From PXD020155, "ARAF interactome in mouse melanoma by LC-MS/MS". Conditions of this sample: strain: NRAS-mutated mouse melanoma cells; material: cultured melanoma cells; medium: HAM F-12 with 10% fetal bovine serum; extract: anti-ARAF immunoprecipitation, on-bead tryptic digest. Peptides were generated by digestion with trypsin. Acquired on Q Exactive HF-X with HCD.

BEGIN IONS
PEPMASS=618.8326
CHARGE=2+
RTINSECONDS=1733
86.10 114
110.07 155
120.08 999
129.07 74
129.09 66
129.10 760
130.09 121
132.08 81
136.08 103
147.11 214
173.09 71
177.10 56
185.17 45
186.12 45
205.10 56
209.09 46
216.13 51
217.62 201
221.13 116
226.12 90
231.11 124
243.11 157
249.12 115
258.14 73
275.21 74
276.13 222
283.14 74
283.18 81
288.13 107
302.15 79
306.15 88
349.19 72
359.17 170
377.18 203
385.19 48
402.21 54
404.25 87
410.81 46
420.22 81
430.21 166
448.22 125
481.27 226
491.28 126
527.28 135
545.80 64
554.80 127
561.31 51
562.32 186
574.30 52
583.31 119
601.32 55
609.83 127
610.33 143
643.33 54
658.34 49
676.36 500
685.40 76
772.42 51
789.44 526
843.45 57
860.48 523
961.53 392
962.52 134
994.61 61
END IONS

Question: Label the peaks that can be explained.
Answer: 86.10: immonium L/I; 120.08: immonium F; 129.07: b2; 129.10: y1-H2O; 130.09: y1-NH3; 147.11: y1; 173.09: internal TA; 177.10: internal GF-CO; 205.10: internal GF; 216.13: internal SK; 221.13: internal FT-CO; 231.11: internal FT-H2O; 249.12: internal FT; 258.14: y2-H2O; 276.13: b3; 288.13: internal GFT-H2O; 306.15: internal GFT; 349.19: a4; 359.17: b4-H2O; 377.18: b4; 404.25: y3; 420.22: a5; 430.21: b5-H2O; 448.22: b5; 491.28: y4; 545.80: y10-H2O(2+); 554.80: y10(2+); 561.31: b6; 562.32: y5; 574.30: y11-H2O(2+); 583.31: y11(2+); 609.83: parent-H2O(2+); 610.33: parent-NH3(2+); 676.36: y6; 772.42: y7-NH3; 789.44: y7; 843.45: y8-NH3; 860.48: y8; 961.53: y9

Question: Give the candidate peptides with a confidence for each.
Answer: AGFTALNASKEK (confidence 0.99)